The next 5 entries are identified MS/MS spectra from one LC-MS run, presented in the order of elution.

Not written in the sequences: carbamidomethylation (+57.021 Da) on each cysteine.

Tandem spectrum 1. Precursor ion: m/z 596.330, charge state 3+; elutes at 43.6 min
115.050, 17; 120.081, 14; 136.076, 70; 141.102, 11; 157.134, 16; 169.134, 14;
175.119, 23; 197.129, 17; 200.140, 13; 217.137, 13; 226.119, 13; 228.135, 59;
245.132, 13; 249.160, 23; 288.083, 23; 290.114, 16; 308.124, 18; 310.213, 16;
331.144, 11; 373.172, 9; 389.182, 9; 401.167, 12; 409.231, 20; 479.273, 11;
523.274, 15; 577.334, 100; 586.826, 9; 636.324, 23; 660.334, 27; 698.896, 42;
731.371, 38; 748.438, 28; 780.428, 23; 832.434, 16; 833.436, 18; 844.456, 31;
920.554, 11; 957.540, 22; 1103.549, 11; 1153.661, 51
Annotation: y1 at 175.119, y3 at 409.231, y4 at 523.274, y5 at 660.334, y7 at 844.456, y8 at 957.540, y8^2 at 479.273, y10 at 1153.661, y10^2 at 577.334, y13^2 at 698.896, y14^2 at 780.428, b1 at 115.050, b2 at 228.135, b7 at 731.371, a2 at 200.140, internal VP-28 at 169.134, internal VP at 197.129, internal YGS-18 at 290.114, internal YGS at 308.124, internal PVL at 310.213, immonium Y at 136.076
Putative IDs:
1) (carb)-ALYGSVPVLLAHNPHR (99%)
Calculated mass: 1785.9638 Da
Protein match: Neutral alpha-glucosidase AB (GANAB, Q14697)
Residues: 294-309
Organism: Homo sapiens

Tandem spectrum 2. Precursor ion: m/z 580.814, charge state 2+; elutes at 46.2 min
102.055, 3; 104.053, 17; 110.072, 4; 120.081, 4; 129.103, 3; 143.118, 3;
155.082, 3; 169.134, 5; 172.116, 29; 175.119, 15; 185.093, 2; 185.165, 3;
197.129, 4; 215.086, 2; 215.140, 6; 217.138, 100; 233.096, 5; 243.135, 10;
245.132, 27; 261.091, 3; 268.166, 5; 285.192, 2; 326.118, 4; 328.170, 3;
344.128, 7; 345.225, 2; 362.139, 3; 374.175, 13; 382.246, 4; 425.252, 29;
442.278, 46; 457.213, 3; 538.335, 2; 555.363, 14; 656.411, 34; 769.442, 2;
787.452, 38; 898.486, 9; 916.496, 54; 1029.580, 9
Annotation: y1 at 175.119, y3 at 345.225, y4 at 442.278, y5 at 555.363, y6 at 656.411, y7 at 787.452, y8 at 916.496, y9 at 1029.580, b2 at 245.132, b3 at 374.175, y4-17 at 425.252, y5-17 at 538.335, y7-18 at 769.442, y8-18 at 898.486, a2 at 217.138, internal PG at 155.082, internal TL-18 at 197.129, internal MT-18 at 215.086, internal TL at 215.140, internal MT at 233.096, internal LE at 243.135, internal EM at 261.091, internal LPG at 268.166, internal EMT-18 at 344.128, internal EMT at 362.139, immonium E at 102.055, immonium M at 104.053
Putative IDs:
1) MLEMTLPGLR (99%)
Calculated mass: 1159.6093 Da
Protein match: Sulfotransferase 1B1 (SULT1B1, O43704)
Residues: 81-90
Organism: Homo sapiens

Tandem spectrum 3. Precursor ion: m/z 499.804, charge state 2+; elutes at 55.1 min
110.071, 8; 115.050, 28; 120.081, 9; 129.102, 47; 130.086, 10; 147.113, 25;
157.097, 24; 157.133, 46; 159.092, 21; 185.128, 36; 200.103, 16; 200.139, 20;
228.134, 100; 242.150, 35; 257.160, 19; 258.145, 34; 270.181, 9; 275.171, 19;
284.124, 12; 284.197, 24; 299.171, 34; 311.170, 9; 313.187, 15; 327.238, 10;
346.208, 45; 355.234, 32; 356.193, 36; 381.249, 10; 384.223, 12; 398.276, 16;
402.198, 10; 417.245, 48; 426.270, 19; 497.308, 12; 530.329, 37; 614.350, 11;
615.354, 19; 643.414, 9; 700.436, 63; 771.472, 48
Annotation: y1 at 147.113, y2 at 275.171, y3 at 346.208, y4 at 417.245, y5 at 530.329, y6 at 643.414, y7 at 700.436, y8 at 771.472, b1 at 115.050, b2 at 228.134, b3 at 299.171, b4 at 356.193, y1-18 at 129.102, y1-17 at 130.086, y2-18 at 257.160, y2-17 at 258.145, a2 at 200.139, internal LA-28 at 157.133, internal LA at 185.128, internal AQ at 200.103, internal LAG at 242.150, internal GLL at 284.197, internal LAGL at 355.234, internal LAAQ at 384.223
Putative IDs:
1) (carb)-ALAGLLAAQK (99%)
Calculated mass: 997.5920 Da
Protein match: NAD-dependent malic enzyme, mitochondrial (ME2, P23368)
Residues: 287-296
Organism: Homo sapiens

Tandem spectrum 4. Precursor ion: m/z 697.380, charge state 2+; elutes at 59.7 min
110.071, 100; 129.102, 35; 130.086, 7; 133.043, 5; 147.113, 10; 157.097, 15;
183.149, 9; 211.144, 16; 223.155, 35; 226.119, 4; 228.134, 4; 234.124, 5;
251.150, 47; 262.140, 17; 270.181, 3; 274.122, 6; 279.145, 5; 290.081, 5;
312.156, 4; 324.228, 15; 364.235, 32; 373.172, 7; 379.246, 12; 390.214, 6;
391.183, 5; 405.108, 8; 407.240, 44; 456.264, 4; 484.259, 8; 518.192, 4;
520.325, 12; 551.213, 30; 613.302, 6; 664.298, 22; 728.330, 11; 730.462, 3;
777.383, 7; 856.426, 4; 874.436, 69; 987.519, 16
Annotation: y1 at 147.113, y2 at 262.140, y3 at 391.183, y4 at 551.213, y5 at 664.298, y6 at 777.383, y7 at 874.436, y8 at 987.519, b1 at 157.097, b2 at 270.181, b3 at 407.240, b4 at 520.325, b6 at 730.462, y1-17 at 130.086, y3-18 at 373.172, y7-18 at 856.426, a1 at 129.102, a3 at 379.246, internal LP-28 at 183.149, internal LP at 211.144, internal LH-28 at 223.155, internal LH at 251.150, internal LC at 274.122, internal CE at 290.081, internal LPL at 324.228, internal LHL at 364.235, internal CED at 405.108, internal PLLC at 484.259, internal LCED at 518.192, internal PLLCE at 613.302, internal PLLCED at 728.330, immonium H at 110.071, immonium C(cam) at 133.043
Putative IDs:
1) (carb)-ILHLPLLCEDK (99%)
Calculated mass: 1392.7435 Da
Protein match: NHP2-like protein 1 (SNU13, P55769)
Residues: 66-76
Organism: Homo sapiens

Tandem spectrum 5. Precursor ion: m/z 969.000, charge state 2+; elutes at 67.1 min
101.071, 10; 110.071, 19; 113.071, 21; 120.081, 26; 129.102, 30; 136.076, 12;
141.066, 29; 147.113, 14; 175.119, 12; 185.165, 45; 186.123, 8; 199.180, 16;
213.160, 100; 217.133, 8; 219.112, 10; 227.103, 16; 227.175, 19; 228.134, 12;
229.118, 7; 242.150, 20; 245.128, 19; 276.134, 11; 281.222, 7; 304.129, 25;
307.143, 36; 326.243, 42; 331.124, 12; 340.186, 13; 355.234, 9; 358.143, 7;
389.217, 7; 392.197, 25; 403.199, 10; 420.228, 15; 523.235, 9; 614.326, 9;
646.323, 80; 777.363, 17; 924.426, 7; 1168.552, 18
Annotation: y1 at 147.113, y2 at 307.143, y3 at 420.228, y5 at 646.323, y6 at 777.363, y7 at 924.426, y9 at 1168.552, b2 at 213.160, b3 at 326.243, y1-18 at 129.102, y3-17 at 403.199, a2 at 185.165, internal LL-28 at 199.180, internal PF-28 at 217.133, internal PE at 227.103, internal LL at 227.175, internal LQ at 242.150, internal PF at 245.128, internal QSD at 331.124, internal PEI at 340.186, internal LLQ at 355.234, internal MPE at 358.143, internal PFF at 392.197, internal PFFM at 523.235, immonium Q at 101.071, immonium F at 120.081
Putative IDs:
1) VLLLQSDPFFMPEICK (99%)
Calculated mass: 1935.9838 Da
Protein match: Zinc finger CCCH-type antiviral protein 1 (ZC3HAV1, Q7Z2W4)
Residues: 136-151
Organism: Homo sapiens

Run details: The sample under study is from Homo sapiens. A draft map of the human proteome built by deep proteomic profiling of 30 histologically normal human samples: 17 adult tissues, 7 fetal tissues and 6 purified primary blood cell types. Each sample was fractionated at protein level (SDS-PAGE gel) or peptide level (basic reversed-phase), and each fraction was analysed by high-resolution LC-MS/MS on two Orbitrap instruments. Recorded for this sample: clinical group: histologically normal; time: adult; material: CD4+ T cells; extract: basic reversed-phase peptide fractionation; method: basic reversed-phase fractionation, LTQ Orbitrap Velos; fraction: 02. Tandem mass spectra were obtained by HCD.